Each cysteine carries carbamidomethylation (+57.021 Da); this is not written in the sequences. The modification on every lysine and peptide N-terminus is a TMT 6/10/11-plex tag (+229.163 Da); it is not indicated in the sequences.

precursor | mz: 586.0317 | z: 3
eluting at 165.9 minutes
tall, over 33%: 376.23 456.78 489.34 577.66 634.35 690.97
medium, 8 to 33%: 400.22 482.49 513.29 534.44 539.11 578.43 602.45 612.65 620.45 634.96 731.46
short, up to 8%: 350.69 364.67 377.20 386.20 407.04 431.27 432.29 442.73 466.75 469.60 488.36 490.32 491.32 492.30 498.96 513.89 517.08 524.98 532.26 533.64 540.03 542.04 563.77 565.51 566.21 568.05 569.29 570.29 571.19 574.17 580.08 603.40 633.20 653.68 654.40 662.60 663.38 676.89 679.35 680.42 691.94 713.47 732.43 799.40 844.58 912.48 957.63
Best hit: TTHMVLLEIIK - 99%
Modified residues: only the fixed ones
Explained intensity: 68%
Cleavages seen: 6 of 10
Source protein: Peroxisomal membrane protein PMP34 (SLC25A17, O43808)
Taxon: Homo sapiens
Labelled peaks:
y1: 376.23
y1 M+1: 377.20
b5++: 400.22
b6++: 456.78
y2: 489.34
y2 M+1: 490.32
b7++: 513.29
b8++: 577.66
y3: 602.45
y3 M+1: 603.40
b9++: 634.35
b10++: 690.97
y4: 731.46
y4 M+1: 732.43
b5: 799.40
y5: 844.58
b6: 912.48
y6: 957.63

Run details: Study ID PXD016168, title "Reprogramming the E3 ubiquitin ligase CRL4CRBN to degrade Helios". Sample: Homo sapiens. Recorded for this sample: run type: fraction series; strain: Jurkat; material: cells; health: T-cell acute lymphoblastic leukemia cell line; time: 4 hours; tmt channels: vehicle (DMSO) x3, ALV1 1 µM, ALV2 1 µM; fraction: 5. The enzyme used for digestion was trypsin. Spectra were acquired by CID fragmentation; the instrument was Orbitrap Fusion Lumos. Low-resolution MS/MS; allow 0.5 m/z on fragment masses.